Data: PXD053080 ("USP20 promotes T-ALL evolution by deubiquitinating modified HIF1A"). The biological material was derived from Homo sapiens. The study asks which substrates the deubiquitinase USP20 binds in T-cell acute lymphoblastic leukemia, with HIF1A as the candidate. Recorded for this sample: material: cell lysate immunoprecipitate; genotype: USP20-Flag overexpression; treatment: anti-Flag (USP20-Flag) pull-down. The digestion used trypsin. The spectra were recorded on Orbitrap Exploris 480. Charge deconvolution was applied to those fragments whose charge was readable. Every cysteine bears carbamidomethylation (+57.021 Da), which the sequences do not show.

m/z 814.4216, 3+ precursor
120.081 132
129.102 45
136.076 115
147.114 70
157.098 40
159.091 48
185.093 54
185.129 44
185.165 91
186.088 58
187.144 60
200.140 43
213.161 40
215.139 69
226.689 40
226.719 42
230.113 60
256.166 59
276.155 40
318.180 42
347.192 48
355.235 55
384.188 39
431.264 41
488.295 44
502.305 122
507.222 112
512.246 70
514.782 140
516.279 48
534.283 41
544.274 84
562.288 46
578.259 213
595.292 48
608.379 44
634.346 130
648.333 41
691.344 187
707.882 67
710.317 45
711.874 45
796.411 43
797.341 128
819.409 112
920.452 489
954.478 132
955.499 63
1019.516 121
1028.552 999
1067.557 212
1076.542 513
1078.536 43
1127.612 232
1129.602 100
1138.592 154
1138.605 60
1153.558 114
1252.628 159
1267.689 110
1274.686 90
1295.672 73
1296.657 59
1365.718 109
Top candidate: VIGPIQCEGLANLGVTQIACAEK (prob. 0.99)
Mods: only the fixed ones | Formula: C104H177N29O34S2 | Mass error: -1.0 ppm | Share of listed intensity explained: 44% | Source protein: E3 ubiquitin-protein ligase HERC2 (HERC2, O95714) | Position in protein: 439-461 | Protein's organism: Homo sapiens
Labelled peaks: 129.102 = y1-H2O | 147.114 = y1 | 157.098 = int. GV | 185.129 = int. LA | 185.165 = a2 | 186.088 = int. AN | 213.161 = b2 | 230.113 = int. TQ | 276.155 = y2 | 347.192 = y3 | 507.222 = y4 | 578.259 = y5 | 608.379 = b6 | 691.344 = y6 | 819.409 = y7 | 920.452 = y8 | 954.478 = b9 | 1019.516 = y9 | 1067.557 = b10 | 1076.542 = y10 | 1138.592 = b11 | 1252.628 = b12 | 1365.718 = b13